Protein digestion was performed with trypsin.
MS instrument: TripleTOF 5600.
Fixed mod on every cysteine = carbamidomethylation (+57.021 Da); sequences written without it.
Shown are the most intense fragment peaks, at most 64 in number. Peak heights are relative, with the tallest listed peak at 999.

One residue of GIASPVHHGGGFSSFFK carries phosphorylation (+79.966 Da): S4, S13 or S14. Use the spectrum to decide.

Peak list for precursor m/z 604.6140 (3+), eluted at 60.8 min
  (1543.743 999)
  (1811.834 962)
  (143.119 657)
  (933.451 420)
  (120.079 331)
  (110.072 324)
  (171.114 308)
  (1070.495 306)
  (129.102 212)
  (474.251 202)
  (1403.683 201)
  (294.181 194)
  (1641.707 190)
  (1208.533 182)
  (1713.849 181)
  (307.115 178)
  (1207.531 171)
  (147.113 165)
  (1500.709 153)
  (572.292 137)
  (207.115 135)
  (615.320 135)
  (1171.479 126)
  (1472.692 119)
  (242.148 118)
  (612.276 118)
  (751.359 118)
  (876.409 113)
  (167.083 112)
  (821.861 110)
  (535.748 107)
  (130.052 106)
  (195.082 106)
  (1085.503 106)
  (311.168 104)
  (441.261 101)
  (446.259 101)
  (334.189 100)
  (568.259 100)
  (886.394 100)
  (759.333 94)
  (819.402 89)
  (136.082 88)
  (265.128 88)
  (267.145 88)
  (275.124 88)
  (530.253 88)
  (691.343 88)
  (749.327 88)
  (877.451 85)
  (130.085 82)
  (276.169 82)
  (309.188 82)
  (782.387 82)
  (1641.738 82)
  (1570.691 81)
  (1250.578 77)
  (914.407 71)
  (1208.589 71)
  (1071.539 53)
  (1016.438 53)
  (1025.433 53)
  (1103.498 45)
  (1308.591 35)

The evidence from y(9) at 933.451, y(10) at 1070.495 and y(13) at 1403.683 fits S4 and not S13. Putting the modification on S4 matches y(9) at 933.451, y(10) at 1070.495 and y(13) at 1403.683; putting it on S14 does not. The site of modification is S4; the peptide is GIAS[Phospho]PVHHGGGFSSFFK.

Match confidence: 0.99
Peaks accounted for:
mz,ion
147.113,y(1)
294.181,y(2)
615.320,y(5)
819.402,y(7)
876.409,y(8)
933.451,y(9)
1070.495,y(10)
535.748,y(10)++
1403.683,y(13)
1570.691,y(14)
1641.707,y(15)
171.114,b(2)
242.148,b(3)
129.102,y(1)-H2O
130.085,y(1)-NH3
276.169,y(2)-H2O
1472.692,y(14)-H3PO4
1543.743,y(15)-H3PO4
311.168,b(4)-H3PO4
143.119,a(2)
1811.834,precursor
275.124,int HH
334.189,int PVH
110.072,immonium H
120.079,immonium F